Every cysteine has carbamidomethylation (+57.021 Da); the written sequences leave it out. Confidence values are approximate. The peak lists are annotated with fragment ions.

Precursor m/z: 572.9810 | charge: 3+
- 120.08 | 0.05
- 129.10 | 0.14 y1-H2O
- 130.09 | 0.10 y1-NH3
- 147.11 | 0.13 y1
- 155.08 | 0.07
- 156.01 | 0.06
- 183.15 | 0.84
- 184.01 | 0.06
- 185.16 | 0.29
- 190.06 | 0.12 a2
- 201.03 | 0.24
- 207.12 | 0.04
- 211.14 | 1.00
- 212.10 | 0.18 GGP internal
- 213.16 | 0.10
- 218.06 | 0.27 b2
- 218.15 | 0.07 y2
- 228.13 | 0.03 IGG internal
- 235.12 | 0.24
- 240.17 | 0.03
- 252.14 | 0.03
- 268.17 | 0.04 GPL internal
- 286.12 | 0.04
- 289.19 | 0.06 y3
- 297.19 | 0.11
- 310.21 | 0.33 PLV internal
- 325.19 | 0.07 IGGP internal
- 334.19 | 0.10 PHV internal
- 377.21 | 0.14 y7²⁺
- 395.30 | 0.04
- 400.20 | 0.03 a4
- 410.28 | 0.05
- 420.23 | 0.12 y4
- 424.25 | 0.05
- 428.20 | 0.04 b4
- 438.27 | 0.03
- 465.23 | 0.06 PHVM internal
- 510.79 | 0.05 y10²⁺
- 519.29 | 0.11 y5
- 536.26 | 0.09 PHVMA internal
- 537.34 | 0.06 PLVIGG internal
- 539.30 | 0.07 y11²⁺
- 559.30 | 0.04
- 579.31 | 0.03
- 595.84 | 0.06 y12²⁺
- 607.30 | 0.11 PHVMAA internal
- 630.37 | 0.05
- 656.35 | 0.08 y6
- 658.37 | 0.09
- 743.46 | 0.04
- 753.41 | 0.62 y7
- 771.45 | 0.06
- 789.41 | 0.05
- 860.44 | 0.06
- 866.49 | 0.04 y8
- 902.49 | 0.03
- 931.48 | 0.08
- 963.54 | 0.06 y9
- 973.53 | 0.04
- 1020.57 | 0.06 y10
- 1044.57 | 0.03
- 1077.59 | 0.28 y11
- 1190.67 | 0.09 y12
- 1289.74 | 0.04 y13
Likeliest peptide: GCPLVIGGPLPHVMAAK (very strong)
Mods: only the fixed ones
Precursor mass error: -0.2 ppm
Share of listed intensity explained: 49%
Species: Treponema denticola
Observed mass: 1715.921 Da

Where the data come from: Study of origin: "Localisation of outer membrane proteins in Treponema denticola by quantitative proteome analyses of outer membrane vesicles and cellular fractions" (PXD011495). Origin (species): Treponema denticola ATCC 35405. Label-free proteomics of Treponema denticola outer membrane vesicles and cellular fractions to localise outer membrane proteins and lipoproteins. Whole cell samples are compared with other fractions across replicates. The sample: strain: ATCC 35405. Protease used: trypsin. Instrument | Q Exactive.